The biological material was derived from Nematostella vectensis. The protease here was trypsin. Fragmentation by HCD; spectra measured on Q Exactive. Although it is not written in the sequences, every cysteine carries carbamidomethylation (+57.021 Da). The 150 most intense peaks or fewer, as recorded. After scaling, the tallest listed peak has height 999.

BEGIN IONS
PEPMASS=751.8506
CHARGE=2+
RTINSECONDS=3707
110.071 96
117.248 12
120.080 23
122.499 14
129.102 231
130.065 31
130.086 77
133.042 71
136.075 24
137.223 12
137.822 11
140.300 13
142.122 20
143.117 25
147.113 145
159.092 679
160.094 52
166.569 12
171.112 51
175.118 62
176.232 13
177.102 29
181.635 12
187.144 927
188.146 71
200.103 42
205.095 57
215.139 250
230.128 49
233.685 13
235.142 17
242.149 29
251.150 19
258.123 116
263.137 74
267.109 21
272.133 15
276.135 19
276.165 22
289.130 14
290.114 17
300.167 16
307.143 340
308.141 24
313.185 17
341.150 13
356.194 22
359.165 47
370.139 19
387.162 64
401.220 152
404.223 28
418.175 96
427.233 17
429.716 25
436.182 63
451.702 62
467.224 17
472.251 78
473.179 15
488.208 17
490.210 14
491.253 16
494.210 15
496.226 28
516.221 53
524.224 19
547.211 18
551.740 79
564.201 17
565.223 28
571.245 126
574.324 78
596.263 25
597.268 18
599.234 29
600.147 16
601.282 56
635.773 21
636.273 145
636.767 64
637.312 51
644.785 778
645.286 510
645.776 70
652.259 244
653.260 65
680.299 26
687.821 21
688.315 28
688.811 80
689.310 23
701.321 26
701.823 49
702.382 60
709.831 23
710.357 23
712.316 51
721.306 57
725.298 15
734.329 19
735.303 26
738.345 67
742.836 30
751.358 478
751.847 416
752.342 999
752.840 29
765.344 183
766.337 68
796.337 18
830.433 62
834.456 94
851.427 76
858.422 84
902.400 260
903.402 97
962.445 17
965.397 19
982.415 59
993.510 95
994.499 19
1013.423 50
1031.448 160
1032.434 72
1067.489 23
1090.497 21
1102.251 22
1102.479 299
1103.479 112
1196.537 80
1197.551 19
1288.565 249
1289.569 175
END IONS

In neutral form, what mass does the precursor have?
Using (m/z − 1.00728) × 2, the mass is 1501.687 Da.

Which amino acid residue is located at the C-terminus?
K (lysine).

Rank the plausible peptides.
TIWAEHLSEECK
Confidence in the match: 0.99

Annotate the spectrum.
187.144: a2, 644.785: y10(2+), 159.092: imm. W, 645.286: y10(2+) 13C, 751.847: precursor(2+), 307.143: y2, 1102.479: y9, 902.400: y7, 215.139: b2, 1288.565: y10, 652.259: y5, 129.102: y1-H2O, 765.344: y6, 1289.569: y10 13C, 1031.448: y8, 401.220: b3, 147.113: y1, 636.273: y10-NH3(2+), 258.123: internal WA, 1103.479: y9 13C, 903.402: y7 13C, 110.071: imm. H, 418.175: y3-H2O, 1196.537: b10, 551.740: y9(2+), 472.251: b4, 130.086: y1-NH3, 851.427: b7, 133.042: imm. C(cam), 188.146: a2 13C, 738.345: b6, 653.260: y5 13C, 387.162: internal WAE, 436.182: y3, 451.702: y7(2+), 516.221: y8(2+), 160.094: imm. W 13C, 1013.423: y8-H2O, 230.128: internal WA-CO, 742.836: precursor-H2O(2+), 565.223: y4, 701.321: y11(2+), 710.357: a6, 267.109: internal EH, 635.773: y10-H2O(2+), 1197.551: b10 13C, 251.150: internal HL, 524.224: internal WAEH, 547.211: y4-H2O, 290.114: y2-NH3, 467.224: internal EHLS, 289.130: y2-H2O